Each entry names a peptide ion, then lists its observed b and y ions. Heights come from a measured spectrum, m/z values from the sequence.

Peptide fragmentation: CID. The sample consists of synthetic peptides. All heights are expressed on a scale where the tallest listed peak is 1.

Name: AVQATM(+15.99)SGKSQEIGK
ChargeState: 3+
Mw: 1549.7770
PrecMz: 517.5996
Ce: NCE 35
msms:
  - [171.113, 0.07, "b2"]
  - [299.171, 0.06, "b3"]
  - [370.208, 0.02, "b4"]
  - [467.254, 0.02, "y9 2+"]
  - [540.771, 0.02, "y10 2+"]
  - [591.295, 0.08, "y11 2+"]
  - [618.292, 0.04, "b6"]
  - [626.814, 0.43, "y12 2+"]
  - [674.332, 0.01, "b13 2+"]
  - [690.843, 1.00, "y13 2+"]

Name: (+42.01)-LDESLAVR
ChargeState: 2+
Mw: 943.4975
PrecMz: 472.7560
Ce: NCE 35
msms:
  - [175.119, 0.70, "y1"]
  - [229.658, 0.05, "y4 2+"]
  - [271.129, 0.22, "b2"]
  - [273.174, 0.07, "y5 2+"]
  - [274.187, 0.72, "y2"]
  - [337.695, 0.04, "y6 2+"]
  - [345.224, 0.97, "y3"]
  - [395.209, 0.82, "y7 2+"]
  - [400.171, 0.40, "b3"]
  - [458.309, 0.99, "y4"]
  - [487.203, 0.33, "b4"]
  - [545.341, 0.79, "y5"]
  - [600.288, 0.54, "b5"]
  - [671.325, 0.77, "b6"]
  - [674.383, 0.24, "y6"]
  - [770.393, 1.00, "b7"]
  - [789.410, 0.58, "y7"]

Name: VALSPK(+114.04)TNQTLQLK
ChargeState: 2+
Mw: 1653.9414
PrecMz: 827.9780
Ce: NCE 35
msms:
  - [260.197, 0.01, "y2"]
  - [371.229, 0.03, "b4"]
  - [388.255, 0.02, "y3"]
  - [463.259, 0.01, "b8 2+"]
  - [501.340, 0.02, "y4"]
  - [594.341, 0.06, "y9 2+"]
  - [602.387, 0.04, "y5"]
  - [634.354, 0.07, "b11 2+"]
  - [642.867, 1.00, "y10 2+"]
  - [686.383, 0.55, "y11 2+"]
  - [710.420, 0.02, "b6"]
  - [730.446, 0.02, "y6"]
  - [742.925, 0.13, "y12 2+"]
  - [754.925, 0.03, "b13 2+"]
  - [778.444, 0.03, "y13 2+"]
  - [811.467, 0.02, "b7"]
  - [844.489, 0.05, "y7"]
  - [925.510, 0.01, "b8"]
  - [945.536, 0.09, "y8"]
  - [1053.569, 0.02, "b9"]
  - [1154.616, 0.01, "b10"]
  - [1187.674, 0.02, "y9"]
  - [1267.700, 0.04, "b11"]
  - [1284.727, 0.18, "y10"]
  - [1371.759, 0.04, "y11"]
  - [1395.759, 0.02, "b12"]
  - [1508.843, 0.02, "b13"]

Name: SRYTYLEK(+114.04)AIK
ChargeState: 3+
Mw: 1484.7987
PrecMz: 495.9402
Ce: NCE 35
msms:
  - [147.113, 0.08, "y1"]
  - [244.140, 0.04, "b2"]
  - [254.629, 0.01, "b4 2+"]
  - [260.197, 0.17, "y2"]
  - [287.190, 0.03, "y4 2+"]
  - [331.234, 0.19, "y3"]
  - [336.161, 0.05, "b5 2+"]
  - [351.711, 0.05, "y5 2+"]
  - [392.703, 0.15, "b6 2+"]
  - [407.204, 0.07, "b3"]
  - [408.253, 0.26, "y6 2+"]
  - [457.224, 0.04, "b7 2+"]
  - [489.785, 0.02, "y7 2+"]
  - [508.251, 0.17, "b4"]
  - [540.308, 0.01, "y8 2+"]
  - [573.372, 0.41, "y4"]
  - [578.293, 0.19, "b8 2+"]
  - [613.812, 0.33, "b9 2+"]
  - [621.840, 0.05, "y9 2+"]
  - [670.354, 0.43, "b10 2+"]
  - [671.315, 1.00, "b5"]
  - [702.414, 0.71, "y5"]
  - [784.399, 0.32, "b6"]
  - [815.499, 0.16, "y6"]
  - [913.441, 0.21, "b7"]

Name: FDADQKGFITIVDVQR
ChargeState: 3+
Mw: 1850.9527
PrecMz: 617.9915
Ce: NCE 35
msms:
  - [175.119, 0.03, "y1"]
  - [201.627, 0.02, "y3 2+"]
  - [259.140, 0.05, "y4 2+"]
  - [263.103, 0.38, "b2"]
  - [303.178, 0.07, "y2"]
  - [308.674, 0.03, "y5 2+"]
  - [334.140, 0.03, "b3"]
  - [353.164, 0.04, "b6 2+"]
  - [365.216, 0.08, "y6 2+"]
  - [381.674, 0.01, "b7 2+"]
  - [402.246, 1.00, "y3"]
  - [415.740, 0.11, "y7 2+"]
  - [449.167, 0.07, "b4"]
  - [455.209, 0.07, "b8 2+"]
  - [472.282, 0.14, "y8 2+"]
  - [511.751, 0.24, "b9 2+"]
  - [517.273, 0.70, "y4"]
  - [562.275, 0.57, "b10 2+"]
  - [574.327, 0.17, "y10 2+"]
  - [577.225, 0.19, "b5"]
  - [638.375, 0.05, "y11 2+"]
  - [668.351, 0.36, "b12 2+"]
  - [702.404, 0.15, "y12 2+"]
  - [705.320, 0.14, "b6"]
  - [725.864, 0.22, "b13 2+"]
  - [729.425, 0.32, "y6"]
  - [759.917, 0.15, "y13 2+"]
  - [762.342, 0.08, "b7"]
  - [775.398, 0.10, "b14 2+"]
  - [795.436, 0.53, "y14 2+"]
  - [830.473, 0.30, "y7"]
  - [839.428, 0.12, "b15 2+"]
  - [852.949, 0.10, "y15 2+"]
  - [909.410, 0.09, "b8"]
  - [943.557, 0.02, "y8"]
  - [1022.494, 0.22, "b9"]
  - [1090.625, 0.04, "y9"]
  - [1123.542, 0.12, "b10"]
  - [1236.626, 0.02, "b11"]

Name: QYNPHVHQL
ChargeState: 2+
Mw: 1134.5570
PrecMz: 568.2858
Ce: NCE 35
msms:
  - [292.129, 0.50, "b2"]
  - [397.219, 0.75, "y3"]
  - [406.172, 0.25, "b3"]
  - [496.288, 0.25, "y4"]
  - [503.225, 1.00, "b4"]
  - [730.399, 1.00, "y6"]
  - [844.442, 0.50, "y7"]

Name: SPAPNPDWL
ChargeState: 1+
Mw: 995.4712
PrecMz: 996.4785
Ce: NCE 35
msms:
  - [318.181, 0.02, "y2"]
  - [467.225, 0.14, "b5"]
  - [530.261, 0.36, "y4"]
  - [564.278, 0.01, "b6"]
  - [644.304, 0.05, "y5"]
  - [679.305, 0.25, "b7"]
  - [741.357, 1.00, "y6"]
  - [812.394, 0.34, "y7"]
  - [865.384, 0.36, "b8"]
  - [909.446, 0.03, "y8"]

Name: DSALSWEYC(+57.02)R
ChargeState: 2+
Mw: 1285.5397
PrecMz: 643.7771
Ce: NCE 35
msms:
  - [274.103, 0.15, "b3"]
  - [335.150, 0.09, "y2"]
  - [387.187, 0.24, "b4"]
  - [474.219, 0.19, "b5"]
  - [498.213, 0.29, "y3"]
  - [507.229, 0.06, "y7 2+"]
  - [542.748, 0.12, "y8 2+"]
  - [586.264, 0.02, "y9 2+"]
  - [627.255, 0.38, "y4"]
  - [660.299, 0.07, "b6"]
  - [789.341, 0.15, "b7"]
  - [813.335, 0.56, "y5"]
  - [900.367, 1.00, "y6"]
  - [952.405, 0.06, "b8"]
  - [1013.451, 0.18, "y7"]
  - [1084.488, 0.03, "y8"]
  - [1112.435, 0.05, "b9"]

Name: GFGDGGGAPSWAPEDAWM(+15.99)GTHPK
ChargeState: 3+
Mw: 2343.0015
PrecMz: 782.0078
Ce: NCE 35
msms:
  - [377.146, 0.03, "b4"]
  - [529.740, 0.02, "y9 2+"]
  - [539.294, 0.01, "y5"]
  - [548.210, 0.01, "b7"]
  - [619.247, 0.07, "b8"]
  - [642.788, 0.03, "y11 2+"]
  - [678.306, 0.02, "y12 2+"]
  - [686.329, 0.01, "y6"]
  - [771.346, 0.02, "y13 2+"]
  - [814.862, 0.02, "y14 2+"]
  - [863.388, 1.00, "y15 2+"]
  - [872.408, 0.01, "y7"]
  - [898.907, 0.12, "y16 2+"]
  - [927.417, 0.20, "y17 2+"]
  - [955.928, 0.18, "y18 2+"]
  - [984.439, 0.35, "y19 2+"]
  - [1041.952, 0.11, "y20 2+"]
  - [1050.929, 0.02, "b21 2+"]
  - [1060.448, 0.01, "b12"]
  - [1070.463, 0.18, "y21 2+"]
  - [1284.568, 0.03, "y11"]
  - [1286.544, 0.01, "b14"]

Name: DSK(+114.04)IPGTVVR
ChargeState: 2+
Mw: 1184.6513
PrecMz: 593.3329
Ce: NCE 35
msms:
  - [274.187, 0.01, "y2"]
  - [356.685, 0.01, "b6 2+"]
  - [373.256, 0.02, "y3"]
  - [445.204, 0.11, "b3"]
  - [474.303, 0.01, "y4"]
  - [492.303, 0.13, "y8 2+"]
  - [531.325, 0.02, "y5"]
  - [535.819, 0.15, "y9 2+"]
  - [558.288, 0.50, "b4"]
  - [628.378, 1.00, "y6"]
  - [655.341, 0.01, "b5"]
  - [741.462, 0.17, "y7"]
  - [813.410, 0.01, "b7"]
  - [912.479, 0.01, "b8"]
  - [1011.547, 0.02, "b9"]

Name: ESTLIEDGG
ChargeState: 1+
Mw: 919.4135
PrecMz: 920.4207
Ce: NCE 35
msms:
  - [377.130, 0.08, "y4"]
  - [431.214, 0.10, "b4"]
  - [490.214, 0.22, "y5"]
  - [544.298, 0.68, "b5"]
  - [603.298, 0.12, "y6"]
  - [673.340, 0.53, "b6"]
  - [704.346, 0.19, "y7"]
  - [788.367, 1.00, "b7"]
  - [791.378, 0.08, "y8"]
  - [845.389, 0.42, "b8"]

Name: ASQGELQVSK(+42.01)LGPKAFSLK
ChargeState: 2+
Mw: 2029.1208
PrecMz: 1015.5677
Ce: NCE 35
msms:
  - [344.156, 0.02, "b4"]
  - [347.229, 0.10, "y3"]
  - [473.199, 0.06, "b5"]
  - [480.797, 0.04, "y9 2+"]
  - [494.297, 0.15, "y4"]
  - [535.777, 0.02, "b10 2+"]
  - [565.334, 0.18, "y5"]
  - [565.850, 0.13, "y10 2+"]
  - [586.283, 0.06, "b6"]
  - [592.320, 0.02, "b11 2+"]
  - [609.366, 0.04, "y11 2+"]
  - [620.830, 0.03, "b12 2+"]
  - [658.900, 0.02, "y12 2+"]
  - [669.357, 0.02, "b13 2+"]
  - [693.429, 0.04, "y6"]
  - [714.342, 0.14, "b7"]
  - [722.930, 0.05, "y13 2+"]
  - [733.404, 0.02, "b14 2+"]
  - [768.923, 0.04, "b15 2+"]
  - [779.472, 0.25, "y14 2+"]
  - [790.482, 0.35, "y7"]
  - [813.410, 0.24, "b8"]
  - [842.457, 0.05, "b16 2+"]
  - [843.993, 0.06, "y15 2+"]
  - [847.504, 1.00, "y8"]
  - [872.504, 0.29, "y16 2+"]
  - [885.973, 0.10, "b17 2+"]
  - [900.442, 0.05, "b9"]
  - [936.533, 0.14, "y17 2+"]
  - [942.515, 0.14, "b18 2+"]
  - [960.588, 0.43, "y9"]
  - [980.049, 0.04, "y18 2+"]
  - [1070.548, 0.08, "b10"]
  - [1130.693, 0.21, "y10"]
  - [1183.632, 0.20, "b11"]
  - [1217.725, 0.61, "y11"]
  - [1240.653, 0.06, "b12"]
  - [1316.794, 0.28, "y12"]
  - [1444.852, 0.14, "y13"]
  - [1465.801, 0.02, "b14"]
  - [1536.838, 0.07, "b15"]
  - [1557.936, 0.05, "y14"]
  - [1683.906, 0.03, "b16"]
  - [1686.979, 0.02, "y15"]

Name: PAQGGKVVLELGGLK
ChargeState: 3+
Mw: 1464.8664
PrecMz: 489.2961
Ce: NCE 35
msms:
  - [147.113, 0.02, "y1"]
  - [169.097, 0.13, "b2"]
  - [260.197, 0.02, "y2"]
  - [270.150, 0.01, "b6 2+"]
  - [297.156, 0.16, "b3"]
  - [317.218, 0.03, "y3"]
  - [319.685, 0.13, "b7 2+"]
  - [354.177, 0.04, "b4"]
  - [365.229, 0.04, "y7 2+"]
  - [369.219, 0.16, "b8 2+"]
  - [374.240, 0.14, "y4"]
  - [411.199, 0.03, "b5"]
  - [414.763, 0.04, "y8 2+"]
  - [425.761, 0.07, "b9 2+"]
  - [464.297, 0.04, "y9 2+"]
  - [539.294, 0.20, "b6"]
  - [546.824, 0.04, "b11 2+"]
  - [556.856, 0.07, "y11 2+"]
  - [575.335, 0.02, "b12 2+"]
  - [585.366, 0.34, "y12 2+"]
  - [603.846, 0.04, "b13 2+"]
  - [616.366, 0.35, "y6"]
  - [638.362, 0.09, "b7"]
  - [649.396, 1.00, "y13 2+"]
  - [660.388, 0.03, "b14 2+"]
  - [684.914, 0.72, "y14 2+"]
  - [729.451, 0.53, "y7"]
  - [737.430, 0.06, "b8"]
  - [828.519, 0.22, "y8"]
  - [850.515, 0.02, "b9"]
  - [927.587, 0.06, "y9"]
  - [979.557, 0.01, "b10"]

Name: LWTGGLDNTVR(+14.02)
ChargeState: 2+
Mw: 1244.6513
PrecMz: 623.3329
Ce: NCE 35
msms:
  - [189.135, 0.03, "y1"]
  - [288.203, 0.02, "y2"]
  - [300.171, 0.28, "b2"]
  - [389.251, 0.03, "y3"]
  - [394.717, 0.02, "y7 2+"]
  - [401.218, 0.11, "b3"]
  - [423.227, 0.02, "y8 2+"]
  - [458.240, 0.05, "b4"]
  - [473.751, 0.14, "y9 2+"]
  - [503.294, 0.10, "y4"]
  - [515.261, 0.05, "b5"]
  - [566.791, 0.22, "y10 2+"]
  - [618.321, 0.07, "y5"]
  - [731.405, 0.06, "y6"]
  - [743.372, 0.04, "b7"]
  - [788.426, 0.12, "y7"]
  - [845.448, 0.33, "y8"]
  - [857.415, 0.01, "b8"]
  - [946.495, 1.00, "y9"]
  - [958.463, 0.01, "b9"]
  - [1057.531, 0.04, "b10"]